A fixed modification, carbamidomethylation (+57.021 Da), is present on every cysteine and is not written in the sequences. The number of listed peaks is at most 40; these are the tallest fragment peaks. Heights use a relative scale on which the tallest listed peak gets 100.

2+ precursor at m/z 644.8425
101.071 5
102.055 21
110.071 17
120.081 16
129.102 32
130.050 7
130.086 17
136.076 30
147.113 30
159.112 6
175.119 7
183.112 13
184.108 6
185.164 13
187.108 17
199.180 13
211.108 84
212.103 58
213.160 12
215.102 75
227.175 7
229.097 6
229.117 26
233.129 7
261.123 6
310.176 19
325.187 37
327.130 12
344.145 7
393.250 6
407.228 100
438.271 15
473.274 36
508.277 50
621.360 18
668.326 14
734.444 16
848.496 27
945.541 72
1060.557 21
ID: (ac)-SVDPNLLTPYK
ID confidence: 99%
Elemental formula: C59H93N13O19 | Backbone bonds with an ion: 9 of 10 | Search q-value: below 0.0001 | Order not shown by the fragments: P4-N5
Peak labels: 102.055: a1, 129.102: y1-H2O, 130.050: b1, 130.086: y1-NH3, 136.076: immonium Y, 147.113: y1, 184.108: int(PN-CO), 187.108: int(VD-CO), 199.180: int(LL-CO), 211.108: b2-H2O, 212.103: int(PN), 215.102: int(VD), 227.175: int(LL), 229.117: b2, 233.129: int(PY-CO), 261.123: int(PY), 310.176: y2, 325.187: int(PNL), 327.130: int(DPN), 344.145: b3, 407.228: y3, 438.271: int(PNLL), 473.274: y8²⁺, 508.277: y4, 621.360: y5, 668.326: b6, 734.444: y6, 945.541: y8, 1060.557: y9

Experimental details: Source organism: Caenorhabditis elegans. Experimental condition: material: whole animals, neuronal proteins labelled by TurboID; genotype: pan-neuronal pkc-1(A160E) gain of function; pan-neuronal TurboID; time: young adult; extract: streptavidin-enriched proteins, total peptides. The digest was prepared with trypsin. Acquired on Q Exactive HF with HCD.